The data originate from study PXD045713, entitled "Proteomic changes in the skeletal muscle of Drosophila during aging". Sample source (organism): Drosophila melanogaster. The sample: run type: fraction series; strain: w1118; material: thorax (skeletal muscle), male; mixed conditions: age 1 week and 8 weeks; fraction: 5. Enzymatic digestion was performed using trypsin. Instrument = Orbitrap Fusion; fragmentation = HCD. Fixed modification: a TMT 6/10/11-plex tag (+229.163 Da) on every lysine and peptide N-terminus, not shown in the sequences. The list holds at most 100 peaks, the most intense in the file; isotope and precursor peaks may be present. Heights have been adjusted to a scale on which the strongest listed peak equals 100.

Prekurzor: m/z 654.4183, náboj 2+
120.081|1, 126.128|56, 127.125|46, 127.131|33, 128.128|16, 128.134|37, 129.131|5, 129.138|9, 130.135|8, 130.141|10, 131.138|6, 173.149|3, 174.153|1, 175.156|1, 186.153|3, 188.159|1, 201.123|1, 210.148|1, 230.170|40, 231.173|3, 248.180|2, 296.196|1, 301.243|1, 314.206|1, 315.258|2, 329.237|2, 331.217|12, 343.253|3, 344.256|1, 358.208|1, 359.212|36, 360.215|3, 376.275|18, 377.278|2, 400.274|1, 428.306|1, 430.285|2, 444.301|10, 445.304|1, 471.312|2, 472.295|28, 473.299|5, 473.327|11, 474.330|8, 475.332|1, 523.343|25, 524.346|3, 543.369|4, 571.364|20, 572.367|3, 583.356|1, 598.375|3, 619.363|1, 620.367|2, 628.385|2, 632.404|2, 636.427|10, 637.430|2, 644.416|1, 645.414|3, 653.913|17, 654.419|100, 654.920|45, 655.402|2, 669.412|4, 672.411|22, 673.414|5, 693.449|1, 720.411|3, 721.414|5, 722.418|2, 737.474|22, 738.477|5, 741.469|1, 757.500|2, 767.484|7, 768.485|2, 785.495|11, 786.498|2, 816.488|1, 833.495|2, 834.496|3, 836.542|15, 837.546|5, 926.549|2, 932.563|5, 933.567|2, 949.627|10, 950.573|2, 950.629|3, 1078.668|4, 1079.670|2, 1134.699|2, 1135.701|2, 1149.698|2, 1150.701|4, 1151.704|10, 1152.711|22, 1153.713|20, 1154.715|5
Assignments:
ion	m/z
Imm-F	120.081
reporter ion	126.128
reporter ion	127.125
reporter ion	127.131
reporter ion	128.128
reporter ion	128.134
reporter ion	129.131
reporter ion	129.138
reporter ion	130.135
reporter ion	130.141
reporter ion	131.138
internal-VT	201.123
intact tag	230.170
intact tag iso1	231.173
internal-IVT-H2O	296.196
internal-IVT	314.206
a1	331.217
b1	359.212
b1 iso1	360.215
y1	376.275
y1 iso1	377.278
a2	444.301
a2 iso1	445.304
b2	472.295
b2 iso1	473.299
y2	523.343
y2 iso1	524.346
a3	543.369
b3	571.364
b3 iso1	572.367
y3	636.427
y3 iso1	637.430
a4	644.416
parent-H2O++	645.414
parent++	654.419
parent++ iso1	654.920
b4	672.411
b4 iso1	673.414
y4	737.474
y4 iso1	738.477
a5	757.500
b5-H2O	767.484
b5-H2O iso1	768.485
b5	785.495
b5 iso1	786.498
y5	836.542
y5 iso1	837.546
b6	932.563
b6 iso1	933.567
y6	949.627
y6 iso1	950.629
First choice: EIVTIFK
Match confidence: firm, 99%
Competing matches: none
PTMs: only the fixed ones
Elemental formula: C57[13C]8H108N10[15N]2O15
Precursor error: -3.5 ppm
From protein: Alpha-mannosidase (LManIII, Q8SYY1)
Protein positions: 731-737
Species: Drosophila melanogaster
Precursor neutral mass: 1306.822 Da
Order taken from the database: none